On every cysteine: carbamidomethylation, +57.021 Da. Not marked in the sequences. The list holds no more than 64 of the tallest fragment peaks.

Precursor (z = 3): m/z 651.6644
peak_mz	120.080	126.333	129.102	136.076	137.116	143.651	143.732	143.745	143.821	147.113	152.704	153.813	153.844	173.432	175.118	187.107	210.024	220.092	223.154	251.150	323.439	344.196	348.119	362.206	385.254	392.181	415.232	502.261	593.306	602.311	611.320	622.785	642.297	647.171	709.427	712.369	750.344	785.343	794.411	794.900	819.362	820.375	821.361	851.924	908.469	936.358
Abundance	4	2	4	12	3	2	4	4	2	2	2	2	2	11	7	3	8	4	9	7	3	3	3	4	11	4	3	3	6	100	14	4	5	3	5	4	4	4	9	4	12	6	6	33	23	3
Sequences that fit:
1. HLDSSSNER[Label:13C(6)]PDISSIQR[Label:13C(6)], 60%
Ion assignments: a2 = 223.154; b2 = 251.150; b11++ = 622.785; y6 = 709.427; y14++ = 794.411; y15++ = 851.924; y16++ = 908.469

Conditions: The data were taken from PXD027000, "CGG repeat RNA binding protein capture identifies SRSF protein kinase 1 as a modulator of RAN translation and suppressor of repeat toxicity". The sample material stems from Homo sapiens. The sample: strain: HEK293T; material: cells; extract: FLAG pull-down of PP7-tagged RNA. Proteins were subjected to digestion with trypsin. Instrument: Orbitrap Fusion (fragmentation by HCD).